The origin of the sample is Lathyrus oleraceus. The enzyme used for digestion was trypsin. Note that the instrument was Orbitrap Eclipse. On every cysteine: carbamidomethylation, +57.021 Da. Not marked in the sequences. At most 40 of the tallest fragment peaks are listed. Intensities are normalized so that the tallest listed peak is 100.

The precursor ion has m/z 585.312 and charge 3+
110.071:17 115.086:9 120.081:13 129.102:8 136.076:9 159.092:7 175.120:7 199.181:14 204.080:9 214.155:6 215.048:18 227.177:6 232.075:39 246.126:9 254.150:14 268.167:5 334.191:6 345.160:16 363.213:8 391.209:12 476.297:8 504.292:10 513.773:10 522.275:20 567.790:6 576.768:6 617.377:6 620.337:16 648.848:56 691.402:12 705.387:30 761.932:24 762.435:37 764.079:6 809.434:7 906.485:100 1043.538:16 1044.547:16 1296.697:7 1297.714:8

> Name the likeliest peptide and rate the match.
ACLIGPVHPTFWLSR
ID confidence: 0.99
Lower-ranked matches: none found

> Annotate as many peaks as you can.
{"y7": 906.485, "y11++": 648.848, "b2": 232.075, "y13++ iso1": 762.435, "y12++": 705.387, "y13++": 761.932, "y8++": 522.275, "Imm-H": 110.071, "y8 iso1": 1044.547, "y10++": 620.337, "y8": 1043.538, "b3": 345.160, "internal-GPV": 254.150, "internal-LI-CO": 199.181, "Imm-F": 120.081, "internal-GPVH": 391.209, "a2": 204.080, "Imm-W": 159.092, "y1": 175.120, "y11": 1296.697, "y6": 809.434, "internal-PVH": 334.191, "internal-LI": 227.177, "internal-IGP": 268.167}

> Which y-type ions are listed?
y1, y6, y7, y8, y10, y11, y12 and y13.

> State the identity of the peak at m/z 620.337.
The signal at m/z 620.337 is annotated y10++: the last 10 residues (PVHPTFWLSR), charge 2+.

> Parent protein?
MPBQ/MBSQ family SAM-binding methyltransferase profile domain-containing protein (KIW84_061622, A0A9D4W4Q2, Pisum sativum), residues 218 to 232.